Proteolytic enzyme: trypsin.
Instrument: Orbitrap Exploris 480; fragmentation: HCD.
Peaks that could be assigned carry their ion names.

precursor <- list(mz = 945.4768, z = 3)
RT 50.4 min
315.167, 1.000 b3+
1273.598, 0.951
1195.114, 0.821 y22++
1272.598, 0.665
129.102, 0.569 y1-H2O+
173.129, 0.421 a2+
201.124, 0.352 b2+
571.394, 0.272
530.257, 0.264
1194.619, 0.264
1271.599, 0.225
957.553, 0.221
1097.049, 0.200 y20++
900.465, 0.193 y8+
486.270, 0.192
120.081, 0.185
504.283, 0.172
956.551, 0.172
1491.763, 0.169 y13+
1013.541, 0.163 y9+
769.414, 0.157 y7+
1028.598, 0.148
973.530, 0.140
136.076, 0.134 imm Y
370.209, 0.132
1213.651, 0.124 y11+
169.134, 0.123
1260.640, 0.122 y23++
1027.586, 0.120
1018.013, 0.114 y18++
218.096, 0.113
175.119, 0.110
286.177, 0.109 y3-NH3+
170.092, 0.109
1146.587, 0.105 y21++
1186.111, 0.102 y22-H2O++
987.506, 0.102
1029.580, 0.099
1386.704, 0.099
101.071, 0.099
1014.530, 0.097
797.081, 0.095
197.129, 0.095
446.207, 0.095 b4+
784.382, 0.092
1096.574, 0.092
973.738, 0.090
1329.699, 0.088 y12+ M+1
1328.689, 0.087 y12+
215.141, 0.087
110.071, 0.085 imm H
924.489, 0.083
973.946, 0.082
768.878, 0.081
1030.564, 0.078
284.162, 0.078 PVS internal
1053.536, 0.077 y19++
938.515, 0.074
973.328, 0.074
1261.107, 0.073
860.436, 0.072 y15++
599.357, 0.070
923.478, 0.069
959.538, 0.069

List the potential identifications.
TVNMPVSASVQ[+0.9840]DIYDSLIMSHELGVK (highly likely, 95%)